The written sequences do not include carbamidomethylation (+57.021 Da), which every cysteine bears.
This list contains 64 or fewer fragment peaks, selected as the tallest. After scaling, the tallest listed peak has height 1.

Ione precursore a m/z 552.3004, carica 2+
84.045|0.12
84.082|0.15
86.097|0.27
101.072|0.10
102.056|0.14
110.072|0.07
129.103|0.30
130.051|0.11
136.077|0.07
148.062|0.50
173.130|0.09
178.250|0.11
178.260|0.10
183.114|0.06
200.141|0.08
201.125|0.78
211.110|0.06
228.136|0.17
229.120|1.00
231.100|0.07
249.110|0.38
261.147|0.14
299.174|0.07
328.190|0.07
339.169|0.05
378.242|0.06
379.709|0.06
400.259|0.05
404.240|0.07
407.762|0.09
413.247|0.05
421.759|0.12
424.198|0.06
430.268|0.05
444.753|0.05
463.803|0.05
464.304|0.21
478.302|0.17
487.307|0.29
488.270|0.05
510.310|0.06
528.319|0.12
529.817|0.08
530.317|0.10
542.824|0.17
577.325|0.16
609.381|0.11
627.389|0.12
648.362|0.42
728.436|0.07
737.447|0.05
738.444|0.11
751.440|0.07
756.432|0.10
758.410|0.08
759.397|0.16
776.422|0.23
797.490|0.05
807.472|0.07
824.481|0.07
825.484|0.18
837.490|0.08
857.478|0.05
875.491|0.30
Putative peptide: VEVQAKTVTE
Certainty: secure, 99%
Mass error: -0.7 ppm | Share of listed intensity explained: 59% | Bond coverage: 7 of 9 | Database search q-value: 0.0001 | Protein match: pre-rRNA 2'-O-ribose RNA methyltransferase FTSJ3 (FTSJ3, Q8IY81) | Protein positions: 220-229
Fragment ions: 84.05 -> immonium E-H2O | 84.08 -> immonium K-NH3 | 101.07 -> immonium Q | 102.06 -> immonium E | 130.05 -> y1-H2O | 148.06 -> y1 | 200.14 -> AK internal | 201.13 -> a2 | 211.11 -> b2-H2O | 228.14 -> VQ internal | 229.12 -> b2 | 231.10 -> y2-H2O | 249.11 -> y2 | 299.17 -> VQA internal | 328.19 -> b3 | 379.71 -> y7-H2O^2 | 400.26 -> AKTV internal | 430.27 -> KTVT internal | 577.33 -> y5 | 648.36 -> y6 | 728.44 -> a7 | 756.43 -> b7 | 758.41 -> y7-H2O | 759.40 -> y7-NH3 | 776.42 -> y7 | 837.49 -> b8-H2O | 857.48 -> y8-H2O | 875.49 -> y8

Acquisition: The specimen is from Homo sapiens. The sample: material: cell lysate affinity pull-down; extract: anti-HA pull-down. The digesting enzyme was Glu-C. Acquisition: HCD on Orbitrap Fusion Lumos.